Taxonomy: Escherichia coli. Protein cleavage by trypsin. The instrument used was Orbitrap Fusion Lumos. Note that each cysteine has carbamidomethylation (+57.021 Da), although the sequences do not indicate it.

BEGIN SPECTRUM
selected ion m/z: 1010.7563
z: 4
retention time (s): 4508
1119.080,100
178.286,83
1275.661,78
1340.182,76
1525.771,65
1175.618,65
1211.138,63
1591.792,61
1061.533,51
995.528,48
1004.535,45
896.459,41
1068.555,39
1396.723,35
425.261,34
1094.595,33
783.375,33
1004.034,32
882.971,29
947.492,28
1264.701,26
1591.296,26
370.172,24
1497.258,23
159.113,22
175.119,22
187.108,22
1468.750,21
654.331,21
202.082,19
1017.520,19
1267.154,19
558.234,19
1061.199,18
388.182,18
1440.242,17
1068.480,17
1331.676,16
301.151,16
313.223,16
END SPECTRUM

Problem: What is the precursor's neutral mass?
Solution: 4038.996 Da, the result of (m/z minus 1.00728) times 4.

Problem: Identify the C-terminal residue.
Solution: The residue is arginine (R).

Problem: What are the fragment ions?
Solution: y1 = 175.12; y3 = 425.26; y5 = 654.33; y6 = 783.38; y7 = 896.46; y8 = 995.53; y9 = 1094.60; y11 = 1264.70; y16^2+ = 882.97; y17^2+ = 947.49; y18^2+ = 1004.03; y19^2+ = 1068.56; y20^2+ = 1119.08; y21^2+ = 1175.62; y22^2+ = 1211.14; y23^2+ = 1275.66; y24^2+ = 1340.18; y25^2+ = 1396.72; y26^2+ = 1440.24; y27^2+ = 1468.75; y28^2+ = 1497.26; y29^2+ = 1525.77; y29^3+ = 1017.52; y30^2+ = 1591.30; y30^3+ = 1061.20; b2 = 187.11; b3 = 301.15; b4 = 388.18; y23-NH3^2+ = 1267.15; y24-NH3^2+ = 1331.68; b4-H2O = 370.17; b6-H2O = 558.23; a2 = 159.11; internal NS = 202.08; y18^2+ isotope = 1004.54; y30^3+ isotope = 1061.53; y30^2+ isotope = 1591.79

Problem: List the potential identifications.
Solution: {"SVNSMGLGIMGGGSLEEALTELETGRADAVVVLENDLHR": "almost certain, 99%"}

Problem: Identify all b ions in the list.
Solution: b2, b3 and b4.

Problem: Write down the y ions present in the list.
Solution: y1, y3, y5, y6, y7, y8, y9, y11, y16, y17, y18, y19, y20, y21, y22, y23, y24, y25, y26, y27, y28, y29 and y30.

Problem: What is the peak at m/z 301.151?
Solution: That peak, m/z 301.151, is b3: the first 3 residues (SVN), charge 1+.